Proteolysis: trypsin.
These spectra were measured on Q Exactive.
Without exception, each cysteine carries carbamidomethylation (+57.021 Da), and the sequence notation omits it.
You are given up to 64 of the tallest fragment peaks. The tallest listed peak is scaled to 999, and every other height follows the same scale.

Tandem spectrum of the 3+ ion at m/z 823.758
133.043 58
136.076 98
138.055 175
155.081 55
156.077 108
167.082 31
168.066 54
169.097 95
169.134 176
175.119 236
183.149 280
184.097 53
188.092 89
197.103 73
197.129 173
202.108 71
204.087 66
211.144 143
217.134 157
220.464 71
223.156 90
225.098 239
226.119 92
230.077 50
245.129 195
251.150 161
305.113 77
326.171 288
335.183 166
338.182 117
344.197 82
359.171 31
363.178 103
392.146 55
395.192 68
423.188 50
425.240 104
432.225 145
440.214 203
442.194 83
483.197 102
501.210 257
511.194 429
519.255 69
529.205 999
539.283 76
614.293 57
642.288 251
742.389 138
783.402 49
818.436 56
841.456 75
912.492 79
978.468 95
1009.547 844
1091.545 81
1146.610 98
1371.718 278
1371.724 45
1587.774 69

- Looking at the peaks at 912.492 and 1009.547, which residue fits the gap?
  It works out to 97.055, which fits proline (P) (residue mass 97.053).

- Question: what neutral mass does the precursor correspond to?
  The neutral mass is 2468.252 Da, from (m/z − 1.00728) × 3.

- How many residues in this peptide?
  23 residues.

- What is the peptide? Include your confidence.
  {"VPLDNPFVSEPGAHPAVYAYGIR": 0.99}

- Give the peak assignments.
  1009.547 -> y9, 326.171 -> internal PLD, 1371.718 -> y13, 175.119 -> y1, 440.214 -> internal PLDN, 169.134 -> a2, 197.129 -> b2, 742.389 -> y6, 425.240 -> b4, 363.178 -> internal PGAH, 136.076 -> Y immonium, 1146.610 -> y10, 226.119 -> internal PGA, 344.197 -> internal PFV, 912.492 -> y8, 539.283 -> b5, 841.456 -> y7, 783.402 -> b7, 359.171 -> internal NPF